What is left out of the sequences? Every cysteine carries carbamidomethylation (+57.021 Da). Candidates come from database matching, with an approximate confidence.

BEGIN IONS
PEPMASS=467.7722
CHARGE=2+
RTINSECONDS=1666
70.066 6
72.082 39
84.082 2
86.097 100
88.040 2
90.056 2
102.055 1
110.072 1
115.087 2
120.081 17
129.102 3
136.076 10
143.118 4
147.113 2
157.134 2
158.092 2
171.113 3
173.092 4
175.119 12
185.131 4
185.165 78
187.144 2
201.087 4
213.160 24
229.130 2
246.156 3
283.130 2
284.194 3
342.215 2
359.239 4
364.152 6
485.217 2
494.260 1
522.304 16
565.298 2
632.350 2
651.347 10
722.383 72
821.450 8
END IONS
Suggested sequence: LVAEYLAR
Probability: 99%
Next best: nothing close
Chemical formula: C43H71N11O12
Explained intensity: 88%
Backbone bonds with an ion: 7 of 7
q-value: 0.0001
Protein match: Saccharopine dehydrogenase NADP binding domain-containing protein (MXAN_4435, Q1D417)
Location: 22-29
Observed mass: 933.530 Da
Peak labels: 175.119: y1; 246.156: y2; 359.239: y3; 522.304: y4; 651.347: y5; 722.383: y6; 821.450: y7; 213.160: b2; 284.194: b3; 158.092: y1-NH3; 229.130: y2-NH3; 342.215: y3-NH3; 185.165: a2; 143.118: int. VA-CO; 171.113: int. VA; 173.092: int. AE-CO; 201.087: int. AE; 364.152: int. AEY; 72.082: imm(V); 86.097: imm(L/I); 102.055: imm(E); 136.076: imm(Y)

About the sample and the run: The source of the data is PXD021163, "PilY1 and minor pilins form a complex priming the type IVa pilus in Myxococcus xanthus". Sample from Myxococcus xanthus DK 1622. Sample conditions: strain: DK1622 derivative. Protein cleavage by trypsin. MS instrument: Q Exactive.